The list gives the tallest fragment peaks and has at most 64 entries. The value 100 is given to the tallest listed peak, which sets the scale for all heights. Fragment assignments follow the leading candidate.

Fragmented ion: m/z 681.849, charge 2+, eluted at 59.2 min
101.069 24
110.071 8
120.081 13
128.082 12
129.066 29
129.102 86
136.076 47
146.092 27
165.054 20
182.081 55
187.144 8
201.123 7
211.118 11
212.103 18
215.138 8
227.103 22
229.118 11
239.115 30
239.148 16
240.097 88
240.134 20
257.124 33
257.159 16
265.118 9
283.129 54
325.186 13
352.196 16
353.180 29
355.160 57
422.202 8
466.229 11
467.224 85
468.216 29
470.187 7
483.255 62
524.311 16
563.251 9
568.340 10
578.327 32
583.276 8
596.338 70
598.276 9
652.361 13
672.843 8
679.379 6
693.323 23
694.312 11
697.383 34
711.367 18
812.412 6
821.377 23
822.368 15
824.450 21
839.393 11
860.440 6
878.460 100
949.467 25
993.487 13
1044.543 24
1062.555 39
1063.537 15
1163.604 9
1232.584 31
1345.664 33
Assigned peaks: 182.081 y1 +Y, 283.129 y2 +T, 524.311 y4 +KI, 652.361 y5 +Q, 878.460 y7 +PE, 993.487 y8 +D, 257.124 b2 +QQ, 839.393 b7, 265.118 y2-H2O, 860.440 y7-H2O, 239.115 b2-H2O, 240.097 b2-NH3, 352.196 b3-H2O, 353.180 b3-NH3, 467.224 b4-H2O, 693.323 b6-H2O, 694.312 b6-NH3, 821.377 b7-H2O, 822.368 b7-NH3, 949.467 b8-H2O, 1062.555 b9-H2O, 1063.537 b9-NH3, 1163.604 b10-H2O, 101.069 a1, 672.843 precursor-H2O^2+, 187.144 IT-CO internal, 201.123 LD-CO internal, 215.138 IT internal, 227.103 PE internal, 229.118 LD internal, 257.159 QK internal, 355.160 PEQ internal, 470.187 DPEQ internal, 483.255 PEQK internal, 596.338 PEQKI internal, 697.383 PEQKIT internal, 136.076 imm Y
Best match: QQLDPEQKITY
Match confidence: 99%
Elemental formula: C60H95N15O21
Calculated monoisotopic mass: 1361.6827 Da
Intensity explained: 67%
Bonds covered: 7 of 10
Species: Homo sapiens
Observed mass: 1361.683 Da

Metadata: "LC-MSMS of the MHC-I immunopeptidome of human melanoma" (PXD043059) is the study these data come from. Sample source (organism): Homo sapiens. The sample: extract: MHC class I immunoprecipitated peptides. No protease digestion was performed before the peptides were measured. The mass spectrometer was orbitrap.